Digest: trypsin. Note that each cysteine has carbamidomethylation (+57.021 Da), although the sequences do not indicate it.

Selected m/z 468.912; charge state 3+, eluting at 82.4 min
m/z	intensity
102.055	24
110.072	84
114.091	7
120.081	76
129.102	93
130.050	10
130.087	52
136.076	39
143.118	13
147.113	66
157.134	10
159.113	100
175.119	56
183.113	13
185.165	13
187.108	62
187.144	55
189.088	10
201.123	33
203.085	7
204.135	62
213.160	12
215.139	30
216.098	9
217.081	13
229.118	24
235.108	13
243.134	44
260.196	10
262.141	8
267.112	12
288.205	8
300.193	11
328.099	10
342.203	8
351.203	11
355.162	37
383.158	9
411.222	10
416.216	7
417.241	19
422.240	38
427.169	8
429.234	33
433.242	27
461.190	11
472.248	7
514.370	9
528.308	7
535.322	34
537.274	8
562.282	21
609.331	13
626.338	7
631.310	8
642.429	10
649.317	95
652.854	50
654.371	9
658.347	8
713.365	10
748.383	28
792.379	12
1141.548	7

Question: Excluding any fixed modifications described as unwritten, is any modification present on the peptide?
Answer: Modifications to report: none.

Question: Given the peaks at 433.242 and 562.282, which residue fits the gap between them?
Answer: The distance between the peaks is 129.040, which fits the residue mass of glutamate (E), 129.043.

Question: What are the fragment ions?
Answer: y1 (147.113); y4 (433.242); y5 (562.282); y6 (649.317); y7 (748.383); b2 (187.108); b3 (300.193); b4 (429.234); b5 (528.308); y1-H2O (129.102); y1-NH3 (130.087); y2-NH3 (201.123); y4-NH3 (416.216); y6-H2O (631.310); b4-H2O (411.222); a2 (159.113); int(VIE) (342.203); Imm-E (102.055)

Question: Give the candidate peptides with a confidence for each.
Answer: SVIEVEVSENTAK - 99%

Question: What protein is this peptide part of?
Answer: Adenylate kinase (adk, P56104, Helicobacter pylori), residues 113 to 125.

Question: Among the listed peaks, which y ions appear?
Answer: y1, y4, y5, y6 and y7.

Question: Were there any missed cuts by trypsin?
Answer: No.